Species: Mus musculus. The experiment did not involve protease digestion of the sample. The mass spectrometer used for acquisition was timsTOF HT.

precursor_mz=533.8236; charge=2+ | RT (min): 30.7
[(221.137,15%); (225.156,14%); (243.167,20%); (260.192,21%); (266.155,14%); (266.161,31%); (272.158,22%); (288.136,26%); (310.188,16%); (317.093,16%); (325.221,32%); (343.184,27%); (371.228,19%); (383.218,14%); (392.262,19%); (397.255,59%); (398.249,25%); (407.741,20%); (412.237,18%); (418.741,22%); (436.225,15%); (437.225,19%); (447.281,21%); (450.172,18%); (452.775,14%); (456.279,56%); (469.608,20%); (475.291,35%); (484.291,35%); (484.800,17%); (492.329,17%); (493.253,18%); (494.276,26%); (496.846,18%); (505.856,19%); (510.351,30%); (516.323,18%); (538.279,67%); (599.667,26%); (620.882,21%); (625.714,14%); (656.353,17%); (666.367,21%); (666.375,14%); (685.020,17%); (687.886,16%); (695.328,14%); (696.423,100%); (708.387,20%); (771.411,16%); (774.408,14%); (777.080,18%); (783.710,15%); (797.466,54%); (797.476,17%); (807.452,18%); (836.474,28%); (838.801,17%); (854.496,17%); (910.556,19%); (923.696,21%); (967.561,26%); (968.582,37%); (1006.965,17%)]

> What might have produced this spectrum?
VGLTWIHKL
Reliability: 0.99

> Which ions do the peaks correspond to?
696.42 y(5), 538.28 internal TWIH, 397.26 y(3), 797.47 y(6), 484.29 y(8)^2, 475.29 y(8)-H2O^2, 967.56 y(8), 272.16 internal GLT, 260.19 y(2), 243.17 y(2)-NH3, 371.23 b(4), 910.56 y(7), 807.45 b(7), 492.33 y(4)-H2O